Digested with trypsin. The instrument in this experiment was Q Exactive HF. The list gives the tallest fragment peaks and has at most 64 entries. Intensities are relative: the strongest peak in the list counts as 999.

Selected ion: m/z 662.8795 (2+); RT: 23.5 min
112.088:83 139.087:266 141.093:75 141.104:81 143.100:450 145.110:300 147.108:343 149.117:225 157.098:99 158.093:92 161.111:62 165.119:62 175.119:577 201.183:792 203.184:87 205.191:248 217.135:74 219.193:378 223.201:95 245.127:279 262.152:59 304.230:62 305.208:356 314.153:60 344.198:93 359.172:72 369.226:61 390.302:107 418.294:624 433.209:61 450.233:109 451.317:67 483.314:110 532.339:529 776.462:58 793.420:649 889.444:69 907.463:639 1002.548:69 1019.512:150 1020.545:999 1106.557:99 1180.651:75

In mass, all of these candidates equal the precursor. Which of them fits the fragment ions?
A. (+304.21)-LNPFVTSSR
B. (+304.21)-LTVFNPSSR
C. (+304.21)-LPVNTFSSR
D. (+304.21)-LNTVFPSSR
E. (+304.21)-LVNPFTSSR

A. Count the b and y ions that match: 8 for A, 4 for B, 4 for C, 6 for D and 5 for E.

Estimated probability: 99%
Fragment assignments: 112.088 (Imm-R-NH3); 158.093 (y1-NH3); 175.119 (y1); 245.127 (y2-NH3); 262.152 (y2); 344.198 (internal PFV); 359.172 (internal NPF); 390.302 (a1); 418.294 (b1); 433.209 (y4-NH3); 450.233 (y4); 532.339 (b2); 776.462 (b4); 793.420 (y7); 889.444 (y8-H2O); 907.463 (y8)